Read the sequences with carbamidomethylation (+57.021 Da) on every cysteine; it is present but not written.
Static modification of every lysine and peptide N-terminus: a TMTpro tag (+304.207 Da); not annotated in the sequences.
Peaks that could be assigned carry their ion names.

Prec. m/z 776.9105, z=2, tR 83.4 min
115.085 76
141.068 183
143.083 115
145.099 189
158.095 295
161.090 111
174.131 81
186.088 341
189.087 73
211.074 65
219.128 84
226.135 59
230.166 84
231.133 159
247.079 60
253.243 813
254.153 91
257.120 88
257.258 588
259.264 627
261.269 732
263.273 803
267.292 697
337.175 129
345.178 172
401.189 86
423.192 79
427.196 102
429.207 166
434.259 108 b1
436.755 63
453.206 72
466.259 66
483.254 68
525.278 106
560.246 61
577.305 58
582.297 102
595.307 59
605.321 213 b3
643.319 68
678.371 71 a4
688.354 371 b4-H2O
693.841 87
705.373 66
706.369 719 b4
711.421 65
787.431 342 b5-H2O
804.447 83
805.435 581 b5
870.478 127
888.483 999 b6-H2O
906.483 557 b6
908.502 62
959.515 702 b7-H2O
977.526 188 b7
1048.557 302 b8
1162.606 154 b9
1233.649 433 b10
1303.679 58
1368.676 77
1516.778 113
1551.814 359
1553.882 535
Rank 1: ENGTVTAANASTL
Certainty: very high
Elemental formula: C58[13C]7H110N16[15N]2O25
Calculated monoisotopic mass: 1551.8065 Da
Error: -0.0 ppm
Explained intensity: 38%
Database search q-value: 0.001
Source protein: Acetyl-CoA acetyltransferase, mitochondrial (Acat1, G3I0C8)
Position in protein: 271-283
Species: Cricetulus griseus
Measured neutral mass: 1551.806 Da
Peptide ends: one end was not made by the enzyme
Residues whose order the peaks leave open: N2-G3, S11-L13

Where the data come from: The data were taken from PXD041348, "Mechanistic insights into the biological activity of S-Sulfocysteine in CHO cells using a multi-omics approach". Sample origin: Cricetulus griseus. The sample: run type: fraction series; strain: CHO-K1 GS; material: cells; extract: tryptic peptides, high pH reversed-phase fraction; fraction: fraction 1. The proteins had been digested by trypsin. The mass spectrometer was timsTOF Pro.